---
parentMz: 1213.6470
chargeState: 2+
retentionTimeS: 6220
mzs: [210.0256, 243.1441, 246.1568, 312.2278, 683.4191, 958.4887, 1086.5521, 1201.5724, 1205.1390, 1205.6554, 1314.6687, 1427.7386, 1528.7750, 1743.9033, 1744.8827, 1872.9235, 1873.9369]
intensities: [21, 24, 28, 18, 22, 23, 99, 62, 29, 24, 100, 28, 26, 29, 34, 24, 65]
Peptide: VVINKENTTIIDGAGVQADIEAR
Confidence in the match: 90%
Competing matches: none close
PTMs: none; Molecular formula: C103H176N30O37; Bond coverage: 10 of 22; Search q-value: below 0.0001; Protein: Chaperonin GroEL (groEL, P30718); Observed mass: 2425.279 Da; Residues the ladder does not order: V1-I3, N4-K5, N7-T8, G13-A14, G15-E21, A22-R23
Fragment matches: {"246.1568": "y(2)", "958.4887": "y(9)", "1086.5521": "y(11)", "1201.5724": "y(12)", "1314.6687": "y(13)", "1427.7386": "y(14)", "1528.7750": "y(15)", "1743.9033": "y(17)", "1872.9235": "y(18)", "312.2278": "b(3)", "683.4191": "b(6)", "1205.1390": "prec-NH3^2", "243.1441": "int(NK)"}

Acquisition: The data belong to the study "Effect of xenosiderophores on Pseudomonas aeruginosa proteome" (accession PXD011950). Derived from Pseudomonas aeruginosa PAO1. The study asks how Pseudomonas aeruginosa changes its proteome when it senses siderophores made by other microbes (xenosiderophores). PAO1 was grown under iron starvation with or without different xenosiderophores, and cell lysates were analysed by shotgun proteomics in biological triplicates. Sample conditions: strain: PAO1; material: cell lysate; medium: iron-starvation medium. The sample was digested using trypsin. These spectra were measured on Q Exactive.